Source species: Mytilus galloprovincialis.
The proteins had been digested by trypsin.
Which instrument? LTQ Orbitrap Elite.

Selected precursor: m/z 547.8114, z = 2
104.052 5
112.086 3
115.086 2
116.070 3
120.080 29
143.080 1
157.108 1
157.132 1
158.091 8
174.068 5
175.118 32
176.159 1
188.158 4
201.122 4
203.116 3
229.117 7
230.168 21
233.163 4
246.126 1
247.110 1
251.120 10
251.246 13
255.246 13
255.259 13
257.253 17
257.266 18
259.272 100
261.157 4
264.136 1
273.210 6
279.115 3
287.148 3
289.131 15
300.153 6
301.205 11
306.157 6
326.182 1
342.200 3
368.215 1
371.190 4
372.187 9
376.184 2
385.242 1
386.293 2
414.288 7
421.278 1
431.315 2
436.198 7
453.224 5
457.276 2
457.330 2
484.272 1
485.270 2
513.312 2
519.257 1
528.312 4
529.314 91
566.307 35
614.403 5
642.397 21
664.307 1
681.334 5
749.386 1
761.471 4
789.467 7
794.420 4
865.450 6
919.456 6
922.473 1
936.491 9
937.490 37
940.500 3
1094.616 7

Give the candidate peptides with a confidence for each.
- (tmt)-ALN(deam)IFMR, 99%

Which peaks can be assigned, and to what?
175.12 [y1] | 306.16 [y2] | 453.22 [y3] | 566.31 [y4] | 681.33 [y5] | 794.42 [y6] | 301.21 [b1] | 414.29 [b2] | 529.31 [b3] | 642.40 [b4] | 789.47 [b5] | 157.11 [y1-H2O] | 158.09 [y1-NH3] | 289.13 [y2-NH3] | 436.20 [y3-NH3] | 664.31 [y5-NH3] | 273.21 [a1] | 386.29 [a2] | 614.40 [a4] | 761.47 [a5] | 1094.62 [parent] | 201.12 [int LN(deam)-CO] | 229.12 [int LN(deam)] | 233.16 [int IF-CO] | 251.12 [int FM-CO] | 261.16 [int IF] | 279.12 [int FM] | 342.20 [int LN(deam)I] | 376.18 [int N(deam)IF] | 104.05 [immonium M] | 112.09 [immonium R-NH3] | 120.08 [immonium F] | 230.17 [intact tag]

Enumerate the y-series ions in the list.
y1, y2, y3, y4, y5 and y6.